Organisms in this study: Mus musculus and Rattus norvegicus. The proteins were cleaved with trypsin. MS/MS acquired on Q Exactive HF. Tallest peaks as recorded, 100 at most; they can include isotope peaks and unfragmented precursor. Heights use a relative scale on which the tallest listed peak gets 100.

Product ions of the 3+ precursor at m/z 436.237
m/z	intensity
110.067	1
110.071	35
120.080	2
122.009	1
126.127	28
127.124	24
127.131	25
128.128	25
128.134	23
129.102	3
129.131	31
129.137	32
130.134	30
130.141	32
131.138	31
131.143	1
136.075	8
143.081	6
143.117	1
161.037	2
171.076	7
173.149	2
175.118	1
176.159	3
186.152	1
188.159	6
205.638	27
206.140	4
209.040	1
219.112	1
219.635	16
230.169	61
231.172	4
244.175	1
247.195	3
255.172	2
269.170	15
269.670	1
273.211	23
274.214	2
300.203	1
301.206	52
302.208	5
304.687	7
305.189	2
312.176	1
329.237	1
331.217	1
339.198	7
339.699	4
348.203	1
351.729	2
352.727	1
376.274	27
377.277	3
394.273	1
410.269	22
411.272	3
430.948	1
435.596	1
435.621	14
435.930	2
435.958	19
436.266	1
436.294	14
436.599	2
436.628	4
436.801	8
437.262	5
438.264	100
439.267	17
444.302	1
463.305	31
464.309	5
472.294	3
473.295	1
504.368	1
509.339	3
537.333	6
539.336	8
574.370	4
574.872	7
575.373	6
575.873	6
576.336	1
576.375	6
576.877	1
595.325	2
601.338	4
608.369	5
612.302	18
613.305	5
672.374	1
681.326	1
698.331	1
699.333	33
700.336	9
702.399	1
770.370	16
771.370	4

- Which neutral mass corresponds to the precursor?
  In daltons, 1305.689, from (m/z − 1.00728) × 3.

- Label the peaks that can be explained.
  y1 +K[TMT6plex] at 376.274, y2 +S at 463.305, y3 +C[Methylthio] at 612.302, y4 +S at 699.333, y5 +A at 770.370, b1 +[TMT6plex]-A at 301.206, b2 +H at 438.264, b2++ at 219.635, b3 +V at 537.333, b3++ at 269.170, b4 +A at 608.369, b4++ at 304.687, b5++ +S at 348.203, y4-H2O at 681.326, b5-H2O++ at 339.198, a1 at 273.211, a2 at 410.269, a3 at 509.339, imm H at 110.071, tag ion at 230.169, reporter ion at 126.127, reporter ion at 127.124, reporter ion at 127.131, reporter ion at 128.128, reporter ion at 128.134, reporter ion at 129.131, reporter ion at 129.137, reporter ion at 130.134, reporter ion at 130.141, reporter ion at 131.138, reporter ion at 131.143, tag ion isotope at 231.172, b3++ isotope at 269.670, a1 isotope at 274.214, b1 isotope at 302.208, b4++ isotope at 305.189, b5-H2O++ isotope at 339.699, y1 isotope at 377.277, a2 isotope at 411.272, b2 isotope at 439.267, y2 isotope at 464.309, y3 isotope at 613.305, y4 isotope at 700.336, y5 isotope at 771.370

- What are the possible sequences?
  [TMT6plex]-AHVASC[Methylthio]SK[TMT6plex] - 99%

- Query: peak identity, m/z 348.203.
  The peak at m/z 348.203 is assigned to b5++, which represents the first 5 residues (AHVAS), charge 2+.

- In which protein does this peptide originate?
  E3 ubiquitin-protein ligase RNF114 (Rnf114, Q6J2U6, Rattus norvegicus), residues 106 to 113.

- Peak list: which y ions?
  y1, y2, y3, y4 and y5.